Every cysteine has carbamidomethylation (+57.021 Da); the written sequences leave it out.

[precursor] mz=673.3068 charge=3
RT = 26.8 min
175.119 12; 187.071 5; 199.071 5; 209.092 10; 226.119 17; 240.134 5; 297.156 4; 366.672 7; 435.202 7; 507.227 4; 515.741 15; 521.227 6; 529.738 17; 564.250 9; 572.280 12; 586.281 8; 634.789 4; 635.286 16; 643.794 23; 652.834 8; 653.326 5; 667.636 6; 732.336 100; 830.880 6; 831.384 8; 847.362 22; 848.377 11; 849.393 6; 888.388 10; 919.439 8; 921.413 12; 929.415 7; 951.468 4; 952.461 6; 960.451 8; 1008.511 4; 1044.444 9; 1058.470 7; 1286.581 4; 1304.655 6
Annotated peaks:
175.119	y1 +R
435.202	y3 +ME
564.250	y4 +E
635.286	y5 +A
732.336	y6 +P
366.672	y6++
847.362	y7 +D
960.451	y8 +L
830.880	y13++
888.388	y14++ +D
921.413	b7
1058.470	b8 +H
529.738	b8++
586.281	b9++ +L
1286.581	b10 +D
643.794	b10++
226.119	b2-NH3
521.227	b8-NH3++
634.789	b10-H2O++
667.636	p-NH3+++
831.384	y13++ isotope
Top hit: NKDERYDHLDPAEMER
Est. probability: 99%
Other contenders: none
Chemical formula: C83H128N26O31S | Mass error: +1.3 ppm | Share of listed intensity explained: 70% | From protein: Heat shock 70 kDa protein 4L (Hspa4l, P48722) | Residues: 721-736 | Organism: Mus musculus | Precursor neutral mass: 2016.899 Da | Residues the ladder does not order: N1-K2, E4-D7, M14-E15

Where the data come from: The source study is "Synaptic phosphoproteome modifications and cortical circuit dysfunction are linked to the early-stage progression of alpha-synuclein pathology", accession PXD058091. The analysed material came from Mus musculus. Protease for the digest: trypsin. Acquisition: HCD on Orbitrap Fusion Lumos.